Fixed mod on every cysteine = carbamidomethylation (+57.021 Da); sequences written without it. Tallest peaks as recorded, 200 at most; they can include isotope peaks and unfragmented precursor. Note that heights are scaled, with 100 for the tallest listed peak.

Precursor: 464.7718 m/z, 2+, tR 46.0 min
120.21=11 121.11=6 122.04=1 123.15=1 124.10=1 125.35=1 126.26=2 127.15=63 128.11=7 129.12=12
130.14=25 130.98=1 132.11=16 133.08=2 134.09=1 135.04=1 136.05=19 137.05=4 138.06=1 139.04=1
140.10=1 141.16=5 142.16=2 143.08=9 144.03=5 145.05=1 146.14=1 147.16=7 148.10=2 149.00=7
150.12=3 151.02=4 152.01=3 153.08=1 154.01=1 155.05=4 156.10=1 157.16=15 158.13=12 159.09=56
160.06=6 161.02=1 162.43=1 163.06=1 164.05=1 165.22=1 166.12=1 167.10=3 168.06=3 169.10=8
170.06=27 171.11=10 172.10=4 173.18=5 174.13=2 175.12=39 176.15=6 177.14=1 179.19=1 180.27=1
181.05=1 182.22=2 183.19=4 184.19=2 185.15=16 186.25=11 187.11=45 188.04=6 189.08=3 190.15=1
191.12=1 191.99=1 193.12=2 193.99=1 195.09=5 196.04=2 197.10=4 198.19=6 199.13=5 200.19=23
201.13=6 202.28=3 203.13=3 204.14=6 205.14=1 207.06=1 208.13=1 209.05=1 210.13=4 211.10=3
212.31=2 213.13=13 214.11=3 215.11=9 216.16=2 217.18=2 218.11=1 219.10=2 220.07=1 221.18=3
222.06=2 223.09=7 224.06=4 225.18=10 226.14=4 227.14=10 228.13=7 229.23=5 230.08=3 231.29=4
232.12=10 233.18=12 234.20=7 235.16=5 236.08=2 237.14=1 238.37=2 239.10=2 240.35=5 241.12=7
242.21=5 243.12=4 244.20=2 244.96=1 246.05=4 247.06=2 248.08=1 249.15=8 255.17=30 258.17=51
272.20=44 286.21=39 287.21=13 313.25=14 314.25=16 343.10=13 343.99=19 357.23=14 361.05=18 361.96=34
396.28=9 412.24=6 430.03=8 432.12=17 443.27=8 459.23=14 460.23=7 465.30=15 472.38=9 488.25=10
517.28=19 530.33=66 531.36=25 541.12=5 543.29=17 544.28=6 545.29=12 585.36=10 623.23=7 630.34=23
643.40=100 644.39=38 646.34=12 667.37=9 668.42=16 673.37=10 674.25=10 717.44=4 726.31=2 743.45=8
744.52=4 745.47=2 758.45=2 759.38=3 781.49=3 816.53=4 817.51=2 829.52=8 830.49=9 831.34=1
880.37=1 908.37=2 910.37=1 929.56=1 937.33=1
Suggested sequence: VWIAQVGR, 99%
Formula: C43H69N13O10
Cleavages seen: 6 of 7
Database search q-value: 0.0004
Source protein: glycogen phosphorylase (MSMEG_4915, A0R1Y2)
Organism: Mycolicibacterium smegmatis
Precursor neutral mass: 927.529 Da
Order taken from the database: Q5-V6
Annotated peaks:
175.12: y1
232.12: y2
459.23: y4
530.33: y5
643.40: y6
829.52: y7
286.21: b2
157.16: y1-H2O
215.11: y2-NH3
313.25: y3-H2O
258.17: a2
159.09: imm. W
531.36: y5 13C
644.39: y6 13C

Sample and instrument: The sample material stems from Mycolicibacterium smegmatis. The sample: material: whole cells; medium: Middlebrook 7H9; time: mid-exponential phase (OD600 0.8); genotype: nagA deletion mutant. The sample was digested using trypsin. Instrument used: Orbitrap Fusion. Low-resolution MS/MS; allow 0.5 m/z on fragment masses.